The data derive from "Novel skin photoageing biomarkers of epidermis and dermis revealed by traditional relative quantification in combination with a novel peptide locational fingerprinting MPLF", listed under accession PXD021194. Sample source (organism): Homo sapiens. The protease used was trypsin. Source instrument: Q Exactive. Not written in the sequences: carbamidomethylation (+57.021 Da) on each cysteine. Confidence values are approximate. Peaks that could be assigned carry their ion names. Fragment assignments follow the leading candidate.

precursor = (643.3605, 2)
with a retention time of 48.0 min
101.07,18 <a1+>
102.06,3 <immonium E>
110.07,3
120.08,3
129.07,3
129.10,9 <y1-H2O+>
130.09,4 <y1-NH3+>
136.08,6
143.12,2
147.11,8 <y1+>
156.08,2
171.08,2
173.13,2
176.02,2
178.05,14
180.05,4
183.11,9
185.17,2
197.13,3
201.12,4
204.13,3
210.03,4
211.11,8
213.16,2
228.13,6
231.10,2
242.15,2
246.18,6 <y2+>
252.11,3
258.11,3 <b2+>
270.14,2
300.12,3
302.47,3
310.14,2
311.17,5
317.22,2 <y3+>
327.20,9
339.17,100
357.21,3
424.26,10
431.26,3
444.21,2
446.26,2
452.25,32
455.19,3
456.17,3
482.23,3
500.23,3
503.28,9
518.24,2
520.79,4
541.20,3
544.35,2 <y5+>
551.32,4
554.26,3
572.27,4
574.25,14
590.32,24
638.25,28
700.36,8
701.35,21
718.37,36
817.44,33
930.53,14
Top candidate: QELKQDNIAVK
Confidence in the match: 90%
Mods: none
Matched intensity: 10%
Backbone bonds with an ion: 5 of 10
Protein match: AP-3 complex subunit delta-1 (AP3D1, O14617)
Location: 45-55
Species: Homo sapiens
Order taken from the database: Q1-E2, L3-D6, N7-I8